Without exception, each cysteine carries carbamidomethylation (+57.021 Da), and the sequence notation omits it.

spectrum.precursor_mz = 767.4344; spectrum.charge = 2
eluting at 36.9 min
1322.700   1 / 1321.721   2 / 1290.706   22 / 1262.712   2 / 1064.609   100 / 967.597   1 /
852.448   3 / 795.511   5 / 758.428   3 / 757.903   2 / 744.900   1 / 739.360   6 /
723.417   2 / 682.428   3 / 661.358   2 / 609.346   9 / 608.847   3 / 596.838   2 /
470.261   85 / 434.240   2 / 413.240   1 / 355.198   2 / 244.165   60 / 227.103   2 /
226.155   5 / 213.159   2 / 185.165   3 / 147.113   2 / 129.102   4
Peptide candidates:
  VIEALRLPGDPEPK 0.99
Molecular formula: C69H116N18O21
Precursor error: -1.3 ppm
Intensity explained: 94%
Cleavages seen: 8 of 13
Precursor neutral mass: 1532.854 Da
Residues the ladder does not order: V1-I2, L5-R6, P8-D10, P11-E12
Peak identities:
b10	1064.609
y4	470.261
y2	244.165
b12	1290.706
y7	739.360
y2-H2O	226.155
b7	795.511
y1-H2O	129.102
b6	682.428
y8	852.448
a2	185.165
precursor-H2O²⁺	758.428
y11²⁺	596.838
a12	1262.712
y1	147.113
y12	1321.721
y12²⁺	661.358
b2	213.159
internal PE	227.103
y3-H2O	355.198
b4	413.240

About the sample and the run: Sample details: run type: standard. Fragmented by HCD. Sample: chemically synthesised peptides.